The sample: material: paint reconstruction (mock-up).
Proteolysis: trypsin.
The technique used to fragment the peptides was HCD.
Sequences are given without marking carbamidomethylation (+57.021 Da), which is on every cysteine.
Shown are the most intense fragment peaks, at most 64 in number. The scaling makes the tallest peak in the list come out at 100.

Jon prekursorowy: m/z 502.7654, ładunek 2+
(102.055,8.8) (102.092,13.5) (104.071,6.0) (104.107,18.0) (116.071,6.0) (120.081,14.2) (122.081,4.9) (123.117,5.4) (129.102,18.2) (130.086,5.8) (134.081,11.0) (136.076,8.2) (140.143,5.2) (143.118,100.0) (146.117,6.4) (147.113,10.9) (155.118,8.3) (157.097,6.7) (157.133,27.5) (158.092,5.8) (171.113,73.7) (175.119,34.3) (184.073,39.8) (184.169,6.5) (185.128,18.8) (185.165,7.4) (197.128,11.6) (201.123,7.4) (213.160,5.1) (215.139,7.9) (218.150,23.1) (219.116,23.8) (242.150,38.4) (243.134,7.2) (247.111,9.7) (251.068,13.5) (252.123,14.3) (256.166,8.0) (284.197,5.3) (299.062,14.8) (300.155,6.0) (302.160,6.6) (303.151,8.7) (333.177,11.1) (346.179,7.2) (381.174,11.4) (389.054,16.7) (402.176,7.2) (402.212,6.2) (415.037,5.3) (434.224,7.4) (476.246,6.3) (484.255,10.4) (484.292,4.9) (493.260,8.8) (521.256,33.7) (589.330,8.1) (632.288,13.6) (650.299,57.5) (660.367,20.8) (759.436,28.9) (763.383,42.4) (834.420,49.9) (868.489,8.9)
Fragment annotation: 147.113 y1 +K | 218.150 y2 +A | 333.177 y3 +D | 434.224 y4 +T | 521.256 y5 +S | 650.299 y6 +E | 763.383 y7 +L | 834.420 y8 +A | 171.113 b2 +GL | 242.150 b3 +A | 129.102 y1-H2O | 130.086 y1-NH3 | 201.123 y2-NH3 | 632.288 y6-H2O | 143.118 a2 | 157.133 LA-CO internal | 185.128 LA internal | 215.139 LE-CO internal | 243.134 LE internal | 102.055 immonium E
Proposed peptide: GLALESTDAK
Estimated confidence: firm, 99%
Elemental formula: C42H73N11O17; Monoisotopic mass: 1003.5186 Da; Error: -2.3 ppm; Share of listed intensity explained: 54%